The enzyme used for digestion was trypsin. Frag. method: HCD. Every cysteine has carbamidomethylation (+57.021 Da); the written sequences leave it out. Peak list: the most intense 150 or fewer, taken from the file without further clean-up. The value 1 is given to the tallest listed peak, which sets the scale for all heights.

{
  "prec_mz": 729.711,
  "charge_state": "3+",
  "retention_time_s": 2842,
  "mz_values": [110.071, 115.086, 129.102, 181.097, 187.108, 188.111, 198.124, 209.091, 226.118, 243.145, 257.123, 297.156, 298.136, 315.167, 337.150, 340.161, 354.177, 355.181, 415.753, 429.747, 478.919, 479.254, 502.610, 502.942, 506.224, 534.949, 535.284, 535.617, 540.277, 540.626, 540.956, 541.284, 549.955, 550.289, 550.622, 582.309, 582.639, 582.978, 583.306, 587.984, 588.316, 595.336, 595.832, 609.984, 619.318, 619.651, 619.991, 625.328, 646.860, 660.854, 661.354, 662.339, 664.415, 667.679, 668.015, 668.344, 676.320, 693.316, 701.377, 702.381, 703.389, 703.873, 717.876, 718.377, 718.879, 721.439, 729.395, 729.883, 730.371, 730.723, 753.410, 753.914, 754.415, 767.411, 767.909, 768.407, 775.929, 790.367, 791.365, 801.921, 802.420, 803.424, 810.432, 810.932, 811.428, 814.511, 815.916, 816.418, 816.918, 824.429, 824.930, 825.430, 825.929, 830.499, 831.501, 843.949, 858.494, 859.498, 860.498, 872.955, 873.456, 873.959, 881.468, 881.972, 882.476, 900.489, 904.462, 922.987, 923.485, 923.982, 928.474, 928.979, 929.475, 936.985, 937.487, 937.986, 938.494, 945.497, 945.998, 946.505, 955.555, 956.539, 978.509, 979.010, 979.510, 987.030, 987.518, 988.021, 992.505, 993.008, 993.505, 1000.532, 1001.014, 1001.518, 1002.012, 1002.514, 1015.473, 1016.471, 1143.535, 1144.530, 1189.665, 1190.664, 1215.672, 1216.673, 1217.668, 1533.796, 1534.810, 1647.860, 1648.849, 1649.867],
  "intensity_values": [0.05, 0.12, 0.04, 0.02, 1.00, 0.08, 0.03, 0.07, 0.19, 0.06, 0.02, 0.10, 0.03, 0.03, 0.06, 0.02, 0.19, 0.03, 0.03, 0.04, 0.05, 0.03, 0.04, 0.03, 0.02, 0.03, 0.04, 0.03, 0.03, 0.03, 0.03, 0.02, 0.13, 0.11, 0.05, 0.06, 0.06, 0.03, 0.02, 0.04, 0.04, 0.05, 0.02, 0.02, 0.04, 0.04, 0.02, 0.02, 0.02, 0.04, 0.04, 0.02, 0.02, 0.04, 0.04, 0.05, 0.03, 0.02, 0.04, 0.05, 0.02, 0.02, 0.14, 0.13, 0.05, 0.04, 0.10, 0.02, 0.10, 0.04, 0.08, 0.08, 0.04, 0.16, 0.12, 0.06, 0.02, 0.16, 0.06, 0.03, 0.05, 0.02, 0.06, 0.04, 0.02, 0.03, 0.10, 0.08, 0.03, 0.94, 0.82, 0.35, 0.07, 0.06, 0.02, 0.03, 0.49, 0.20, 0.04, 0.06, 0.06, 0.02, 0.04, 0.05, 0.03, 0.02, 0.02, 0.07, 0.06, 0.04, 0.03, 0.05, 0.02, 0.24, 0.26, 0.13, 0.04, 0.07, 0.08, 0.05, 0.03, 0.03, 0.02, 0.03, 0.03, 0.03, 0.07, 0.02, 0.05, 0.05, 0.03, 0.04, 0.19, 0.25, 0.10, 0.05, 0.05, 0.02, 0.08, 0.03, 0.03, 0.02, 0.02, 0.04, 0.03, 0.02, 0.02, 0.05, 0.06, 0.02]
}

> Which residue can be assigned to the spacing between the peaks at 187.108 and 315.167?
Taking the difference yields 128.059, in agreement with glutamine (Q), residue mass 128.059.

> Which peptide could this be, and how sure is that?
(pyro)-QRIGLLGHPPHMNVNPQQPA (0.99)

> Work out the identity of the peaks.
187.108 (y2) | 315.167 (y3) | 540.277 (y5) | 664.415 (b6) | 721.439 (b7) | 858.494 (b8) | 429.747 (b8 2+) | 955.555 (b9) | 1189.665 (b11) | 595.336 (b11 2+) | 660.854 (b12 2+) | 717.876 (b13 2+) | 1533.796 (b14) | 767.411 (b14 2+) | 1647.860 (b15) | 824.429 (b15 2+) | 872.955 (b16 2+) | 936.985 (b17 2+) | 1001.014 (b18 2+) | 297.156 (y3-H2O) | 298.136 (y3-NH3) | 815.916 (b15-NH3 2+) | 928.474 (b17-NH3 2+) | 992.505 (b18-NH3 2+) | 830.499 (a8) | 198.124 (PQ-CO internal) | 226.118 (PQ internal) | 257.123 (QQ internal) | 340.161 (NPQ internal) | 354.177 (PQQ internal) | 676.320 (PPHMNV internal) | 693.316 (PHMNVN internal) | 110.071 (immonium H) | 188.111 (y2 isotope) | 355.181 (PQQ internal isotope) | 595.832 (b11 2+ isotope) | 661.354 (b12 2+ isotope) | 718.377 (b13 2+ isotope) | 718.879 (b13 2+ 2nd isotope) | 767.909 (b14 2+ isotope) | 768.407 (b14 2+ 2nd isotope) | 816.418 (b15-NH3 2+ isotope) | 816.918 (b15-NH3 2+ 2nd isotope) | 824.930 (b15 2+ isotope) | 825.430 (b15 2+ 2nd isotope) | 825.929 (b15 2+ 3rd isotope) | 831.501 (a8 isotope) | 859.498 (b8 isotope) | 860.498 (b8 2nd isotope) | 873.456 (b16 2+ isotope) | 873.959 (b16 2+ 2nd isotope) | 928.979 (b17-NH3 2+ isotope) | 929.475 (b17-NH3 2+ 2nd isotope) | 937.487 (b17 2+ isotope) | 937.986 (b17 2+ 2nd isotope) | 938.494 (b17 2+ 3rd isotope) | 993.008 (b18-NH3 2+ isotope) | 993.505 (b18-NH3 2+ 2nd isotope) | 1001.518 (b18 2+ isotope) | 1002.012 (b18 2+ 2nd isotope) | 1002.514 (b18 2+ 3rd isotope) | 1190.664 (b11 isotope) | 1534.810 (b14 isotope)